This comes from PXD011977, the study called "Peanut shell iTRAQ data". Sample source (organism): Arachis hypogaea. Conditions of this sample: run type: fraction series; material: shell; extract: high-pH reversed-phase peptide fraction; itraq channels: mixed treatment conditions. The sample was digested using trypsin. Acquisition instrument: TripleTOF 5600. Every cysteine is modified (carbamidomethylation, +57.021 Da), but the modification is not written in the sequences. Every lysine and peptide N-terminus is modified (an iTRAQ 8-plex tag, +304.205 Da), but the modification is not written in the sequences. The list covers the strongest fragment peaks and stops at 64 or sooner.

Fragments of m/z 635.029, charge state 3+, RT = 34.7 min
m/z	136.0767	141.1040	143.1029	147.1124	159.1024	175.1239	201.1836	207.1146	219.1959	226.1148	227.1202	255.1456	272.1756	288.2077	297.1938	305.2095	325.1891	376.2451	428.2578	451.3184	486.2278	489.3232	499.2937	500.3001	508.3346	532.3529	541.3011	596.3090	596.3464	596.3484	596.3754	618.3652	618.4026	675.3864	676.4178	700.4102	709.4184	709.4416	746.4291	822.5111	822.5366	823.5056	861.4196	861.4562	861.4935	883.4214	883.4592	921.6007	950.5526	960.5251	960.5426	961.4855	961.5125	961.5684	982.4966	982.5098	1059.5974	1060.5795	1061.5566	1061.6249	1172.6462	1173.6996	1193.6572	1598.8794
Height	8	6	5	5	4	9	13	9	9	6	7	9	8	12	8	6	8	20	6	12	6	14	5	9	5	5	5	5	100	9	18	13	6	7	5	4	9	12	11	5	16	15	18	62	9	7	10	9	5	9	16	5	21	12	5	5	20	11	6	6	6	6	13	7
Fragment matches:
y2-NH3: 255.1456
y2: 272.1756
whole tag: 305.2095
b1: 376.2451
y4: 428.2578
b2: 489.3232
y5: 499.2937
y6: 596.3484
b3: 618.3652
b4: 675.3864
y7: 709.4416
b5: 746.4291
y8: 822.5111
b6: 883.4592
y9: 921.6007
b7: 982.5098
Best candidate: ALEGADVVIIPAGVPR plus a sodium ion in place of a proton (+21.982 Da), site not determined
Match confidence: fairly high, 90%